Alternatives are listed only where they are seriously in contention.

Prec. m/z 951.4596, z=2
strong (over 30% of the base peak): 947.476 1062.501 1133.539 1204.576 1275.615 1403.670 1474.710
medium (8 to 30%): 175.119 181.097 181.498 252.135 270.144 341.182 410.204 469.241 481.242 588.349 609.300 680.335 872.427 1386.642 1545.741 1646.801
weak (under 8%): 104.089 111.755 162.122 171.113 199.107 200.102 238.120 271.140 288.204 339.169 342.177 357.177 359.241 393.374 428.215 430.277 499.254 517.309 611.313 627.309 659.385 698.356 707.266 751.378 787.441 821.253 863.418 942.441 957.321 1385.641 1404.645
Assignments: 175.119 [y1] | 288.204 [y2] | 359.241 [y3] | 430.277 [y4] | 517.309 [y5] | 588.349 [y6] | 659.385 [y7] | 787.441 [y8] | 947.476 [y9] | 1062.501 [y10] | 1133.539 [y11] | 1204.576 [y12] | 1275.615 [y13] | 1403.670 [y14] | 1474.710 [y15] | 1545.741 [y16] | 1646.801 [y17] | 872.427 [y18(2+)] | 357.177 [b4] | 428.215 [b5] | 499.254 [b6] | 627.309 [b7] | 698.356 [b8] | 1386.642 [y14-NH3] | 863.418 [y18-H2O(2+)] | 238.120 [b3-H2O] | 339.169 [b4-H2O] | 410.204 [b5-H2O] | 481.242 [b6-H2O] | 609.300 [b7-H2O] | 680.335 [b8-H2O] | 751.378 [b9-H2O] | 171.113 [int(TP-CO)] | 181.097 [int(TP-H2O)] | 199.107 [int(TP)] | 200.102 [int(AQ)] | 252.135 [int(PTA-H2O)] | 270.144 [int(PTA)] | 271.140 [int(AAQ)] | 341.182 [int(PTAA)] | 342.177 [int(AAQA)] | 469.241 [int(PTAAQ)]
Call: GTPTAAQAAADC[Carbamidomethyl]QAASAALR
ID confidence: 0.99
Not ruled out: none
Modifications: carbamidomethylation on C12
Monoisotopic mass: 1900.9061 Da
Precursor error: -0.8 ppm
Share of listed intensity explained: 92%
Bonds covered: 18 of 19
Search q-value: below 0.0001
Protein match: Uncharacterized protein (TGME49_214880, S8GDJ8)
Residues: 672-691
Species: Toxoplasma gondii
Neutral mass: 1900.905 Da
Order taken from the database: G1-T2

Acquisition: The sample analysed here came from Toxoplasma gondii ME49. Proteins were cut into peptides with trypsin. Which instrument? Orbitrap Eclipse.